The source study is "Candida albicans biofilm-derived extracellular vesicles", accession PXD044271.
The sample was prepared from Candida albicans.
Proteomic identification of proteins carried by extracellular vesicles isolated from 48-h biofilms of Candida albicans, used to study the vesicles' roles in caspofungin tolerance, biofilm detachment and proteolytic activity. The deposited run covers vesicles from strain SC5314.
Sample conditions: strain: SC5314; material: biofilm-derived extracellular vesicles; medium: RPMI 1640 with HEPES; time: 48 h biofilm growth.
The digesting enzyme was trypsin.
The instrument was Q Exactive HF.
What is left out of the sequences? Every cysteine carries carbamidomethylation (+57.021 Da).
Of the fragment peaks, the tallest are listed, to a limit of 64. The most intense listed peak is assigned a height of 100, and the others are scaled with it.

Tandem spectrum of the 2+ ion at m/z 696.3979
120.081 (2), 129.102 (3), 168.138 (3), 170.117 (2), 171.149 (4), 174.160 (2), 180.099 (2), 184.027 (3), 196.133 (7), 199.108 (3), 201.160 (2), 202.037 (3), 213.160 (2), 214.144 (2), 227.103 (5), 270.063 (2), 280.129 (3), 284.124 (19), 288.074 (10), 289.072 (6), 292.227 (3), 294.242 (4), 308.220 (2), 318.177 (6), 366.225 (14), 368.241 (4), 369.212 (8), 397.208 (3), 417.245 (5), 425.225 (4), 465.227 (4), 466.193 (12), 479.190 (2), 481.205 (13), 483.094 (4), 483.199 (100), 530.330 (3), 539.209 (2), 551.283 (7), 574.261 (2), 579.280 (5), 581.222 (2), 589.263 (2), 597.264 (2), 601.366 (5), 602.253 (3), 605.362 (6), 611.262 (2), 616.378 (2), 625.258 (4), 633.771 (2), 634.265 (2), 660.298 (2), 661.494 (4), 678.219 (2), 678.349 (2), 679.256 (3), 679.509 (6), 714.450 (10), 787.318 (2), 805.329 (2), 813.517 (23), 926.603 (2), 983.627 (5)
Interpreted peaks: y1-H2O (129.102), b3 (280.129), int PEG (284.124), y3 (318.177), int PEGI (397.208), y4 (417.245), b5 (466.193), y5 (530.330), a6 (551.283), b6 (579.280), y6 (601.366), y12(2+) (605.362), b7 (678.349), y7 (714.450), y8 (813.517), y9 (926.603), y10 (983.627)
Hits:
1) [Gln->pyro-Glu]-QAPEGIVIALVGNK: 0.99
Mods: cyclisation to pyroglutamate on the N-terminus | Chemical formula: C63H106N16O19 | Mass error: -0.6 ppm | Explained intensity: 31% | Bonds covered: 10 of 13 | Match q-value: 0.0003 | Protein match: Rab family GTPase (YPT52, A0A1D8PFT9) | Protein positions: 115-128 | Organism: Candida albicans | Measured neutral mass: 1390.781 Da | Residues whose order the peaks leave open: Q1-A2, G12-K14